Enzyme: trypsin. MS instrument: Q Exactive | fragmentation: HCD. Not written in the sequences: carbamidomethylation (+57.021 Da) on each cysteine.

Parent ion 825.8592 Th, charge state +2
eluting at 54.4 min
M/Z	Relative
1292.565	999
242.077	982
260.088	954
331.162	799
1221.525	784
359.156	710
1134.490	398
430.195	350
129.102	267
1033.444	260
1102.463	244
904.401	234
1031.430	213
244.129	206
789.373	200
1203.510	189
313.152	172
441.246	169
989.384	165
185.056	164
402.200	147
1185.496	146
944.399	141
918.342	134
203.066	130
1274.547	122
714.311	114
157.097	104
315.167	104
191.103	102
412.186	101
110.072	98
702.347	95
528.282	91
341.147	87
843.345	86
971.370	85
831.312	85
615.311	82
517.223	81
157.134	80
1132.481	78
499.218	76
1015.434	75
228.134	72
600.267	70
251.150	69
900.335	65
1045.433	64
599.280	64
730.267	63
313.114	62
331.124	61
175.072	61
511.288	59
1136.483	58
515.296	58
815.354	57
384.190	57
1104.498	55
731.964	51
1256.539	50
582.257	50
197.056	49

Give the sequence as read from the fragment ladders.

The neutral mass is 1649.704 Da for the 2+ precursor at m/z 825.8592.

Beginning at water plus a proton (19.018), read the y ions from the C-terminus:
y2 191.103: +172.085 = possibly A + T
y4 441.246: +250.143 = possibly H + L/I
y5 528.282: +87.036 = S
y6 615.311: +87.029 = S
y7 702.347: +87.036 = S
y8 789.373: +87.026 = S
y9 904.401: +115.028 = D
y10 1033.444: +129.043 = E
y11 1134.490: +101.046 = T
y12 1221.525: +87.035 = S
y13 1292.565: +71.040 = A
The last y ion falls 358.15 short of MH+, which corresponds to an open gap

b ions in order from the N-terminus, measured from a proton (1.007):
b2 203.066: +202.059 = possibly A + M, or D + S
b3 260.088: +57.022 = G
b4 359.156: +99.068 = V
b5 430.195: +71.039 = A
b6 517.223: +87.028 = S

What the steps support is [202.059]GVASTEDSSSS[250.143][172.085]; they leave the rest open.

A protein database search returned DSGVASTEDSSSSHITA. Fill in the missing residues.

Gap 202.059 -> DS (202.059)
Gap 250.143 -> HI (250.143)
Gap 172.085 -> TA (172.085)
Its calculated mass is 1649.702 Da, and the precursor gives 1649.704.

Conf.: 0.99
Labelled peaks: 1292.565 is y13 | 242.077 is b3-18 | 260.088 is b3 | 331.162 is a4 | 1221.525 is y12 | 359.156 is b4 | 1134.490 is y11 | 430.195 is b5 | 129.102 is int GV-28 | 1033.444 is y10 | 904.401 is y9 | 244.129 is int SGV | 789.373 is y8 | 1203.510 is y12-18 | 441.246 is y4 | 185.056 is b2-18 | 402.200 is a5 | 203.066 is b2 | 1274.547 is y13-18 | 157.097 is int GV | 315.167 is int SGVA | 191.103 is y2 | 412.186 is b5-18 | 110.072 is imm. H | 702.347 is y7 | 528.282 is y5 | 341.147 is b4-18 | 615.311 is y6 | 517.223 is b6 | 499.218 is b6-18 | 1015.434 is y10-18 | 228.134 is int GVA | 600.267 is b7-18 | 251.150 is int HI | 175.072 is a2